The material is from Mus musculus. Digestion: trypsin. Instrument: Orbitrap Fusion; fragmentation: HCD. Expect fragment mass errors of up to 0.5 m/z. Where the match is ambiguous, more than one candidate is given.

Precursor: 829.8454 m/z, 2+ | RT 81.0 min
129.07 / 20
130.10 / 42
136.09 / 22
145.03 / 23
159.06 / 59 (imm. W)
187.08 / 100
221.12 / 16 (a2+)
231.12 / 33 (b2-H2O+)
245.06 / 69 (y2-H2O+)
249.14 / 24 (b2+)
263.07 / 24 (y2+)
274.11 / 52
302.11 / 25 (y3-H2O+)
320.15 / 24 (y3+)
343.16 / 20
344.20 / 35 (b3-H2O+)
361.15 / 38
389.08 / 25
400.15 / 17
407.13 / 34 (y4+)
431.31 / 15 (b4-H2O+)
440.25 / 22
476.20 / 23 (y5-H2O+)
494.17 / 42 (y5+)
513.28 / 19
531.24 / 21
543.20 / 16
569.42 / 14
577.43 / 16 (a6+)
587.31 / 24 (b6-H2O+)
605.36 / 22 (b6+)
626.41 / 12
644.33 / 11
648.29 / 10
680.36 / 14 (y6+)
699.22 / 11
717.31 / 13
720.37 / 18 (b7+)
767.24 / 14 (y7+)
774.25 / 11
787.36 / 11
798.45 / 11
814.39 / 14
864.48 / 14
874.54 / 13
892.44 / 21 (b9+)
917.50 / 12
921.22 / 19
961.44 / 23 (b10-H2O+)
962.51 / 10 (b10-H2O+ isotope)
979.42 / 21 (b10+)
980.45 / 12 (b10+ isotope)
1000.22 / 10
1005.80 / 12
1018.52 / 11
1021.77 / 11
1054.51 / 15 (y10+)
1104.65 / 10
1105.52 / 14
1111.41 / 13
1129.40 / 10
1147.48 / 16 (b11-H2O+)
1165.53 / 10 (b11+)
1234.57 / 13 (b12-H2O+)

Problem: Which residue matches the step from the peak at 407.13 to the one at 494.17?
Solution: The gap is 87.04, which matches serine (S), residue mass 87.03.

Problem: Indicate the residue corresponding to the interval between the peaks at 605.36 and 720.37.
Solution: The residue mass of aspartate (D) is 115.03, which matches the gap of 115.01.

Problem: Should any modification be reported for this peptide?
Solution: None to report.

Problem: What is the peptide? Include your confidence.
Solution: FTLSGVDGDSWSSGED
Reliability: 0.99
Close rivals: nothing close

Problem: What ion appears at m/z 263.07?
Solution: The ion at m/z 263.07 is y2+, corresponding to the last 2 residues (ED), charge 1+.

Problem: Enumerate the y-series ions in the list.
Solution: y2, y3, y4, y5, y6, y7 and y10.

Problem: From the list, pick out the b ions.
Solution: b2, b6, b7, b9, b10 and b11.

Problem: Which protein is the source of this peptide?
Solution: Nestin (Nes, Q6P5H2), residues 1849 to 1864.